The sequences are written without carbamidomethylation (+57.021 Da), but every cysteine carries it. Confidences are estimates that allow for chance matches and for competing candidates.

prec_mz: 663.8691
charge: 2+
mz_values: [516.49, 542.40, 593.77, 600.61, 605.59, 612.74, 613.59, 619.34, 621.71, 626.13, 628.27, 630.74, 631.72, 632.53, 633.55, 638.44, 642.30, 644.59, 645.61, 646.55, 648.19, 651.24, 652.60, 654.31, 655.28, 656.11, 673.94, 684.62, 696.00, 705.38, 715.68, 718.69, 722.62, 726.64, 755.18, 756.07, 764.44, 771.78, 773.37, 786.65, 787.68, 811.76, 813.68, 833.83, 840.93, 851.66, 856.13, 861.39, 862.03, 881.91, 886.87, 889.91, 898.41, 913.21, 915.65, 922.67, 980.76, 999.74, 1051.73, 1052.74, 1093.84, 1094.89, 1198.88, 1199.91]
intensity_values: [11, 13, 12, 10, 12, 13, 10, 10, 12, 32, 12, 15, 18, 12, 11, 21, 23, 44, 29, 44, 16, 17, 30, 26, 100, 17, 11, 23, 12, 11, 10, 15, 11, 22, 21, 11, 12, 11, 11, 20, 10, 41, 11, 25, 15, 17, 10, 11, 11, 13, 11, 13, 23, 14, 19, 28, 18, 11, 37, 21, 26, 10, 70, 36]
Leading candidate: KFEAEIYVLSK (99%)
Elemental formula: C63H99N13O18; Calculated monoisotopic mass: 1325.7231 Da; Precursor mass error: +0.4 ppm; Explained intensity: 30%; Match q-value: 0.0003; Protein match: Elongation factor Tu (SELMODRAFT_153081, D8S6G0); Observed mass: 1325.724 Da; Order not fixed by the main ion series: I6-V8, S10-K11
Assigned peaks: y6 722.62, y7 851.66, y8 922.67, y9 1051.73, y10 1198.88, b5 605.59, b8 980.76, b9 1093.84, precursor-H2O^2 655.28, y9 13C 1052.74, b9 13C 1094.89, y10 13C 1199.91

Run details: The sample under study is from Selaginella moellendorffii. Sample conditions: run type: fraction series; material: green tissue; extract: native protein extract, size exclusion chromatography; fraction: SEC fraction 30. Digestion enzyme: trypsin. Tandem mass spectra were obtained on Orbitrap Fusion Lumos. The fragment scans are low resolution (about ±0.5 m/z).